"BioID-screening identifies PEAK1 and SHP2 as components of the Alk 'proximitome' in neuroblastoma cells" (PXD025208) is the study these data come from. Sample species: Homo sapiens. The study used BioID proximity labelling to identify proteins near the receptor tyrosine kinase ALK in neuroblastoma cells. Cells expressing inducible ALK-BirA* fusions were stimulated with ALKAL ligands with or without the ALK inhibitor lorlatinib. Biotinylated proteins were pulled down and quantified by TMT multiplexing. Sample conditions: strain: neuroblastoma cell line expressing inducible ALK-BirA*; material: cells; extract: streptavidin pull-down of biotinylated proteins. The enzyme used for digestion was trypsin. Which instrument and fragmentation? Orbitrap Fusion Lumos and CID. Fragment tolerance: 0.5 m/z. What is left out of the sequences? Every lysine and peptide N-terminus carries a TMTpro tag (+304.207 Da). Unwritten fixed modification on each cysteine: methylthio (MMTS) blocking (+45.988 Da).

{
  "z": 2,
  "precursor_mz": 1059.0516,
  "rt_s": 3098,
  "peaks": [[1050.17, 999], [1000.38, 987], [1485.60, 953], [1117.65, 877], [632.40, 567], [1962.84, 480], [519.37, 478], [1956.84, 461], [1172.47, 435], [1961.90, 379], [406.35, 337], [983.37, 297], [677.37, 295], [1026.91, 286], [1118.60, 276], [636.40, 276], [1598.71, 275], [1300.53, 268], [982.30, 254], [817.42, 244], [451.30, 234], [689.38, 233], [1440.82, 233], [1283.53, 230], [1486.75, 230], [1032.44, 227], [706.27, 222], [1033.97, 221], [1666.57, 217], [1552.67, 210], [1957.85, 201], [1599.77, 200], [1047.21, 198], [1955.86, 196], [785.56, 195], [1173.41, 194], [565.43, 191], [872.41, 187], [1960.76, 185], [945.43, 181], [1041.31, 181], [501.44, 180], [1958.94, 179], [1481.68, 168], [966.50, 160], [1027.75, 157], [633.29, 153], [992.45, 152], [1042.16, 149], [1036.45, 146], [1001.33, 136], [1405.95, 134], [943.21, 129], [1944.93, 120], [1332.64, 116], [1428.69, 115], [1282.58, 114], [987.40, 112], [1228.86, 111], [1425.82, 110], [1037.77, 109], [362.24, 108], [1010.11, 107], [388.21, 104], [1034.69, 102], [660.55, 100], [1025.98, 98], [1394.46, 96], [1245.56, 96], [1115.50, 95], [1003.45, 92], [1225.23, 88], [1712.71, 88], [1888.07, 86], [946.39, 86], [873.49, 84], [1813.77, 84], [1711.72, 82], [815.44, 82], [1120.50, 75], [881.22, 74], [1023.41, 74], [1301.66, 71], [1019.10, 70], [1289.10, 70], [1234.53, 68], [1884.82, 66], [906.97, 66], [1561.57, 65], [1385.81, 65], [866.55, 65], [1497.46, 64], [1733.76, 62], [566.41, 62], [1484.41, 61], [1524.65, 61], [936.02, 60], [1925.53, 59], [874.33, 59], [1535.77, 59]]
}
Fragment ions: 406.35 is b1, 451.30 is y1, 519.37 is b2, 565.43 is y2, 566.41 is y2 isotope, 632.40 is b3, 633.29 is b3 isotope, 636.40 is y3, 689.38 is b4, 817.42 is b5, 872.41 is y5, 873.49 is y5 isotope, 945.43 is b6, 946.39 is b6 isotope, 983.37 is y6-17, 1000.38 is y6, 1001.33 is y6 isotope, 1050.17 is precursor-18^2+, 1115.50 is y7, 1117.65 is b8, 1118.60 is b8 isotope, 1172.47 is y8, 1173.41 is y8 isotope, 1245.56 is b9, 1282.58 is y9-18, 1283.53 is y9-17, 1300.53 is y9, 1301.66 is y9 isotope, 1332.64 is b10, 1428.69 is y10, 1481.68 is b11, 1485.60 is y11, 1486.75 is y11 isotope, 1524.65 is a12, 1535.77 is b12-17, 1552.67 is b12, 1598.71 is y12, 1599.77 is y12 isotope, 1711.72 is y13, 1712.71 is y13 isotope
Putative IDs:
1. TIIGQQGDQSCANK - confident
Modifications: only the fixed ones
Chemical formula: C75[13C]14H151N21[15N]4O29S2
Source protein: Replication factor C subunit 1 (RFC1, P35251)
Neutral mass: 2116.089 Da
Residues the ladder does not order: none